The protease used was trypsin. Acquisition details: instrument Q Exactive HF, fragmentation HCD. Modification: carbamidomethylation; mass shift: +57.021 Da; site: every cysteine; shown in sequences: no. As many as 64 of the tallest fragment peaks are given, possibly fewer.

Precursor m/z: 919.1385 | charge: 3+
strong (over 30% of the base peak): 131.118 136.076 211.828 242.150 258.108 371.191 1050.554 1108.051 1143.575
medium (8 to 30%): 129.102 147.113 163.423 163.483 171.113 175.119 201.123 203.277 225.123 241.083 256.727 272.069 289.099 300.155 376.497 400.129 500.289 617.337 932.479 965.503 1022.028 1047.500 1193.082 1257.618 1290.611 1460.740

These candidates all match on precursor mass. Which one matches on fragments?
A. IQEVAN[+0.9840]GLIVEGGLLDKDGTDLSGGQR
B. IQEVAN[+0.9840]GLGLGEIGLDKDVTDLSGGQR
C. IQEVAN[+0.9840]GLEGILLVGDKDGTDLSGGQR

B, i.e. IQEVAN[+0.9840]GLGLGEIGLDKDVTDLSGGQR. Matches among the b and y ions: 10 for A, 14 for B and 10 for C.

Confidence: high, 98%
What each peak is:
  171.113 internal VA
  175.119 y1
  201.123 internal VT
  225.123 b2-NH3
  242.150 b2
  258.108 internal QE
  300.155 internal EVA
  371.191 b3
  617.337 y6
  932.479 y9
  965.503 y19 2+
  1022.028 y20 2+
  1047.500 y10
  1050.554 y21 2+
  1108.051 y22 2+
  1143.575 y23 2+
  1257.618 y25 2+
  1290.611 y12
  1460.740 y14